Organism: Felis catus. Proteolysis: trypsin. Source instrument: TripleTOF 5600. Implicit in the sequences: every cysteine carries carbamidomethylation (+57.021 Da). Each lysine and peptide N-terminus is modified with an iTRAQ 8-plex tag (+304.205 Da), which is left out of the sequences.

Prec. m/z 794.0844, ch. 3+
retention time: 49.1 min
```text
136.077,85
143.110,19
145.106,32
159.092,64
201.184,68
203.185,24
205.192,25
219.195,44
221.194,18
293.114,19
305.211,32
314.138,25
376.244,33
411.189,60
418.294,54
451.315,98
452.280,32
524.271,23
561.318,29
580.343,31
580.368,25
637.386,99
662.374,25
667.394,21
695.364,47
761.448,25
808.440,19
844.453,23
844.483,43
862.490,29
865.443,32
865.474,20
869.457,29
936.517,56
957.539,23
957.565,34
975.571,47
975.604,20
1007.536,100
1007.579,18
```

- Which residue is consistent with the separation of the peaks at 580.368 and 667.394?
  The two peaks differ by 87.026; this matches serine (S), residue mass 87.032.

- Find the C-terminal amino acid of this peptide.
  The residue is lysine (K).

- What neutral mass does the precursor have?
  2379.231 Da. Working: subtract the proton mass 1.00728 from the m/z, then multiply by 3.

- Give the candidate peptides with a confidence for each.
  FQDLGAAYEVLSDSEK (confidence 99%)

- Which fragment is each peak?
  - 136.077: imm. Y
- 305.211: whole tag
- 451.315: y1+
- 452.280: b1+
- 580.343: b2+
- 580.368: y2+
- 667.394: y3+
- 695.364: b3+
- 808.440: b4+
- 865.474: b5+
- 869.457: y5+
- 936.517: b6+
- 1007.536: b7+

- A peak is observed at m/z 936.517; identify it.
  m/z 936.517 is due to b6+, that is, the first 6 residues (FQDLGA), charge 1+.

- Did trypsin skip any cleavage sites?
  None.

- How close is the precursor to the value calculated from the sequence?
  Theoretical m/z = 794.0879, thus error = -4.4 ppm.